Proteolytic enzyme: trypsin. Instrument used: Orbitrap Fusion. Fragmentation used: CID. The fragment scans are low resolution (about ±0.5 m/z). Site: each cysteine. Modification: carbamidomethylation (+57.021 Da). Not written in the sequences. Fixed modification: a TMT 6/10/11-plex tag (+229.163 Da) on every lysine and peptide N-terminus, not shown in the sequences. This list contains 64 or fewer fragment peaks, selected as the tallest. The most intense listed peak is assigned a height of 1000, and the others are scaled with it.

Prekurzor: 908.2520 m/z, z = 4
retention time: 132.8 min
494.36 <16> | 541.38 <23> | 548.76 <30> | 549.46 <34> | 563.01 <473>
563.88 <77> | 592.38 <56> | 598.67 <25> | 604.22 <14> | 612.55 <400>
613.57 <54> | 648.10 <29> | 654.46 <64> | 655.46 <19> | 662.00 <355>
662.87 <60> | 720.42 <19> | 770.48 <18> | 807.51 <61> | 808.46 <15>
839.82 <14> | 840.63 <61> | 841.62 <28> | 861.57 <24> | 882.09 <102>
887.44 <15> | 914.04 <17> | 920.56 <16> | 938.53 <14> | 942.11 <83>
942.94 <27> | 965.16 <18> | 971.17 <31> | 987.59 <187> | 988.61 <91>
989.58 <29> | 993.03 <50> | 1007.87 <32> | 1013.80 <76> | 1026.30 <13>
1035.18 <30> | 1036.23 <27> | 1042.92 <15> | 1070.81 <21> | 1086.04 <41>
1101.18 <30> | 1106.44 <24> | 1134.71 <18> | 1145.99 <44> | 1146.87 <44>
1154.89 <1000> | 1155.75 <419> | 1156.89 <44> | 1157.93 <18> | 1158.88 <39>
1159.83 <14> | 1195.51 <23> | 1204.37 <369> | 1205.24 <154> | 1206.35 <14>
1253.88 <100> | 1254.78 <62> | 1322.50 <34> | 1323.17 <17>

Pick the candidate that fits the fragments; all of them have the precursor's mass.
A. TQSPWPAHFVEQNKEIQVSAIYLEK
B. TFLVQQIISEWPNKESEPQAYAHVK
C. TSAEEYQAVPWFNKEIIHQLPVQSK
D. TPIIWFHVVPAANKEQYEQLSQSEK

Answer: D
Per candidate, the matched b and y ions number 4 for A, 4 for B, 4 for C and 28 for D.

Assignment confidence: almost certain, 99%
Fragment annotation:
1154.89 y16 2+
563.01 b7 2+
612.55 b8 2+
1204.37 y17 2+
662.00 b9 2+
987.59 b6
882.09 y19 3+
1253.88 y18 2+
988.61 b6 isotope
942.11 b20 3+
654.46 b4
807.51 y5
840.63 b5
592.38 y3
1035.18 y13 2+
841.62 b5 isotope
541.38 b3
1070.81 y14 2+
655.46 b4 isotope
808.46 y5 isotope